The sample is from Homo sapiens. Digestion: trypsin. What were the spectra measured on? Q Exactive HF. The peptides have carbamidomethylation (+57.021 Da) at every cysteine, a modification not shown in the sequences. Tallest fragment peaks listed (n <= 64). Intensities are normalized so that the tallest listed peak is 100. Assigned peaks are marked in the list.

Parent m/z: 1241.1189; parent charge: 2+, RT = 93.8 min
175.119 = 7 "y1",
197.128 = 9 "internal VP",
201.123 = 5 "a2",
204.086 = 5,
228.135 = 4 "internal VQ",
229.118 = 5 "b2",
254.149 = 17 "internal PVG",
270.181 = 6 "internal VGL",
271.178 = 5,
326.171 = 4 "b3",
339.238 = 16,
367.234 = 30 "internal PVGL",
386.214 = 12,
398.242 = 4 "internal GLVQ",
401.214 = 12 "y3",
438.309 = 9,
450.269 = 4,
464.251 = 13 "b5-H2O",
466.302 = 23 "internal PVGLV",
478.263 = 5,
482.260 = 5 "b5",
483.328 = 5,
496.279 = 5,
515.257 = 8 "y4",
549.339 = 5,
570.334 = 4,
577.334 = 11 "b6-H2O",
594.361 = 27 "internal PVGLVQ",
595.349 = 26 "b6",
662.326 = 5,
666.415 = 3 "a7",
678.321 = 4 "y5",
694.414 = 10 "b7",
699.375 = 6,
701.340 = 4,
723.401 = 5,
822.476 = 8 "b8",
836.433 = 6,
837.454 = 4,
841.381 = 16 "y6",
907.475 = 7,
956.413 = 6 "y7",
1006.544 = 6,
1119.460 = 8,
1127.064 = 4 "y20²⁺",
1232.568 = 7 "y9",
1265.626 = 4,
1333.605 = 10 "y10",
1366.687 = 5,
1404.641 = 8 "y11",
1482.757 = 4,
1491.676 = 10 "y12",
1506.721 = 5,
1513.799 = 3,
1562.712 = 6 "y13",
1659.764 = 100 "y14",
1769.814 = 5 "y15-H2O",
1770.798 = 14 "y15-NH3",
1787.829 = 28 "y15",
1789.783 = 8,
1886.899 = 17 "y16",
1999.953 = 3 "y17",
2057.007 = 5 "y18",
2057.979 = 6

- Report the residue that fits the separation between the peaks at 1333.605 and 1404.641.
  The match is alanine (A): gap 71.036, residue mass 71.037.

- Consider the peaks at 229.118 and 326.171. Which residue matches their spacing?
  Gap of 97.053 observed, consistent with residue mass 97.053 for proline (P).

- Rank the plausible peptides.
  1. EVPVGLVQPASATLYDYYNPER (very strong)

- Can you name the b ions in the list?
  b2, b3, b5, b6, b7 and b8.

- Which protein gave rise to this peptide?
  Complement C4-A (C4A, P0C0L4), residues 1543 to 1564 (other genes whose proteins hold it: 1).

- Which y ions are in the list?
  y1, y3, y4, y5, y6, y7, y9, y10, y11, y12, y13, y14, y15, y16, y17, y18 and y20.

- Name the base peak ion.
  Ion: y14. m/z: 1659.764. Corresponds to the last 14 residues (PASATLYDYYNPER), charge 1+.